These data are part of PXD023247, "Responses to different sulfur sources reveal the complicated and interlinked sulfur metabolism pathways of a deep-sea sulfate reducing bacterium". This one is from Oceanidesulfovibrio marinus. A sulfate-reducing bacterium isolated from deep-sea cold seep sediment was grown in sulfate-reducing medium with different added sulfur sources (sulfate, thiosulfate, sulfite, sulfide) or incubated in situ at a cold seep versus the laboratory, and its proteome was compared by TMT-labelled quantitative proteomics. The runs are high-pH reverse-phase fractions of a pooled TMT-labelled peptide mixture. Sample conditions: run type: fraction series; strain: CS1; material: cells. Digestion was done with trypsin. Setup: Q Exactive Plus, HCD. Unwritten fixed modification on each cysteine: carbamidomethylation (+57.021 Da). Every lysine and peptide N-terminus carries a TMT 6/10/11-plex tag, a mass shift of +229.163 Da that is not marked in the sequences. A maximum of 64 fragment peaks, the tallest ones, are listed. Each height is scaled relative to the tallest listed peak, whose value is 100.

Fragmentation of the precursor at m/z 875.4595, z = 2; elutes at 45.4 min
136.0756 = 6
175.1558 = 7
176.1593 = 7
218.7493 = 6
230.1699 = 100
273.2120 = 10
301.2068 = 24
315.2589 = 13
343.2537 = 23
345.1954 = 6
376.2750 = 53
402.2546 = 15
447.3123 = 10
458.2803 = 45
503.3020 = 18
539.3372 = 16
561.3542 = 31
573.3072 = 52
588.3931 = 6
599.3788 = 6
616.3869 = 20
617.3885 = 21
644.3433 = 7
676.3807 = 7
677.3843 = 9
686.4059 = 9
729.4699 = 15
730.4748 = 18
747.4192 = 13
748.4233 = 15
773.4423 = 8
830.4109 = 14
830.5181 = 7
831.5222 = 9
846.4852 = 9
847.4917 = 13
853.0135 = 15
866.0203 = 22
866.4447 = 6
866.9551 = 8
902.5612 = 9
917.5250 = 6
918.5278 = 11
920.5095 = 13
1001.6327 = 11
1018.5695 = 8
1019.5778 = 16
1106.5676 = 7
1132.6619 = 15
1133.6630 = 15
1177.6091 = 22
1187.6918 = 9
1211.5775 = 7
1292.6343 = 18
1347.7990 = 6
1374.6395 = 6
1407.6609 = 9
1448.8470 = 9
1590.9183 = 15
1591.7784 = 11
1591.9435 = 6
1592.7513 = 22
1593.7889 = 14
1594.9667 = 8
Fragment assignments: [(376.2750, "y1"), (539.3372, "y2"), (686.4059, "y3"), (773.4423, "y4"), (920.5095, "y5"), (1106.5676, "y7"), (1177.6091, "y8"), (1292.6343, "y9"), (1407.6609, "y10"), (343.2537, "b1"), (458.2803, "b2"), (573.3072, "b3"), (644.3433, "b4"), (830.4109, "b6"), (1211.5775, "b9"), (1374.6395, "b10"), (315.2589, "a1"), (866.4447, "prec-H2O^2+"), (136.0756, "imm(Y)"), (230.1699, "intact tag")]
Match: IN(deam)DAGEFSFYK
Conf.: 0.99
Modifications: deamidation on N2 | Elemental formula: C76[13C]8H122N14[15N]2O24 | Calculated mass: 1748.9027 Da | Explained intensity: 45% | Bond coverage: 9 of 10 | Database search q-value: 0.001 | Protein's organism: Oceanidesulfovibrio marinus | Neutral mass: 1748.904 Da | Residues whose order the peaks leave open: G5-E6